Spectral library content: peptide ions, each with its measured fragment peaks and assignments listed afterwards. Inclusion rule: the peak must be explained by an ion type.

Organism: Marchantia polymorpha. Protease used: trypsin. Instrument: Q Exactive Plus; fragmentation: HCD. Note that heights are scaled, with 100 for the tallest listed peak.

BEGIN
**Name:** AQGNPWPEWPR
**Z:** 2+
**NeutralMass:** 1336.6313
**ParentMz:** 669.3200
ProductMz & relative abundance & label \\
967.476 & 100 & y_7 \\
684.344 & 88 & y_5 \\
200.102 & 52 & b_2 \\
1138.539 & 45 & y_9 \\
183.076 & 21 & b_2-NH3 \\
272.171 & 17 & y_2 \\
175.119 & 16 & y_1 \\
458.249 & 14 & y_3 \\
484.242 & 14 & y_7++ \\
101.071 & 14 & imm Q \\
870.423 & 12 & y_6 \\
371.166 & 12 & b_4 \\
257.124 & 11 & b_3 \\
354.140 & 9 & b_4-NH3 \\
102.055 & 7 & imm E \\
1081.518 & 7 & y_8 \\
END
Estimated confidence: firm

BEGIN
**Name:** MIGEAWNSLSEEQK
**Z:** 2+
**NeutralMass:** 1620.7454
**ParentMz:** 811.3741
ProductMz & relative abundance & label \\
217.136 & 100 & a_2 \\
1377.622 & 47 & y_12 \\
1120.524 & 38 & y_9 \\
934.444 & 35 & y_8 \\
1191.561 & 31 & y_10 \\
245.131 & 31 & b_2 \\
147.112 & 30 & y_1 \\
129.102 & 27 & y_1-H2O \\
620.284 & 26 & y_5 \\
820.395 & 22 & y_7 \\
130.086 & 16 & y_1-NH3 \\
275.170 & 13 & y_2 \\
159.091 & 13 & imm W \\
104.053 & 11 & imm M \\
302.152 & 10 & b_3 \\
258.107 & 10 & GEA internal \\
733.366 & 9 & y_6 \\
917.422 & 8 & y_8-NH3 \\
431.193 & 8 & b_4 \\
533.254 & 7 & y_4 \\
END
Estimated confidence: good

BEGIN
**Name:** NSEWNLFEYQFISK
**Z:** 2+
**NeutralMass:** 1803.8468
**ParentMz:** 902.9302
ProductMz & relative abundance & label \\
1061.528 & 100 & y_8 \\
202.082 & 71 & b_2 \\
331.125 & 61 & b_3 \\
1288.659 & 50 & y_10 \\
914.460 & 44 & y_7 \\
234.145 & 38 & y_2 \\
1174.613 & 36 & y_9 \\
1474.735 & 34 & y_11 \\
785.420 & 34 & y_6 \\
494.297 & 29 & y_4 \\
159.091 & 28 & imm W \\
102.055 & 25 & imm E \\
313.114 & 22 & b_3-H2O \\
347.228 & 21 & y_3 \\
184.072 & 17 & b_2-H2O \\
622.356 & 17 & y_5 \\
744.331 & 16 & b_6 \\
129.102 & 16 & y_1-H2O \\
147.113 & 16 & y_1 \\
174.087 & 15 & a_2 \\
727.305 & 14 & b_6-NH3 \\
517.203 & 14 & b_4 \\
614.222 & 13 & b_5-NH3 \\
301.129 & 12 & WN internal \\
185.056 & 12 & b_2-NH3 \\
120.081 & 12 & imm F \\
412.163 & 11 & EWN-H2O internal \\
568.237 & 10 & FEYQ internal \\
631.246 & 9 & b_5 \\
403.160 & 9 & SEW internal \\
414.212 & 8 & WNL internal \\
130.087 & 7 & y_1-NH3 \\
430.172 & 7 & EWN internal \\
605.328 & 7 & y_5-NH3 \\
439.198 & 7 & YQF internal \\
894.411 & 7 & precursor-NH3++ \\
499.193 & 7 & b_4-H2O \\
314.098 & 7 & b_3-NH3 \\
298.119 & 6 & EW-H2O internal \\
292.129 & 6 & YQ internal \\
891.390 & 5 & b_7 \\
216.135 & 5 & y_2-H2O \\
1457.706 & 5 & y_11-NH3 \\
316.128 & 5 & EW internal \\
896.449 & 5 & y_7-H2O \\
END
Estimated confidence: firm